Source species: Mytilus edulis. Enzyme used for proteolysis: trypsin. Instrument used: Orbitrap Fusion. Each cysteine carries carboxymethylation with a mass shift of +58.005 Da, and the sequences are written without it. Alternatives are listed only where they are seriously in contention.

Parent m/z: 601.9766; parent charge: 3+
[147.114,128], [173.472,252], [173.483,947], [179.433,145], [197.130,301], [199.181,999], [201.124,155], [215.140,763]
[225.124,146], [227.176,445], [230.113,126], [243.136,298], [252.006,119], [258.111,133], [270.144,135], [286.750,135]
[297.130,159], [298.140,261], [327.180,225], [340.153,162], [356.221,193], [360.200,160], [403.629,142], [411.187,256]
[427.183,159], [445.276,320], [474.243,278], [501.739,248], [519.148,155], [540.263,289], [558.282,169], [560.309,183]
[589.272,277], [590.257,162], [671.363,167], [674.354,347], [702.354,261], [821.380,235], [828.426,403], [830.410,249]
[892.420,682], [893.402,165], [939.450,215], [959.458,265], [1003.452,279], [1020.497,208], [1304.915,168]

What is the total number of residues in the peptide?
16 residues long.

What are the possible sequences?
IIEIDSLQAM[+15.9949]NDGLQK - confident

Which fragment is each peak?
199.18 a2+, 892.42 y8+, 227.18 b2+, 828.43 y8-CH4SO+, 674.35 y6+, 445.28 y4+, 1003.45 y9-NH3+, 411.19 y7++, 501.74 y9-H2O++, 821.38 y7+, 1020.50 y9+, 356.22 b3+, 560.31 y5+, 558.28 y10-H2O++, 671.36 b6+, 147.11 y1+

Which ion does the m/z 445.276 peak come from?
m/z 445.276 is y4+: the last 4 residues (GLQK), charge 1+.

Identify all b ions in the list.
b2, b3 and b6.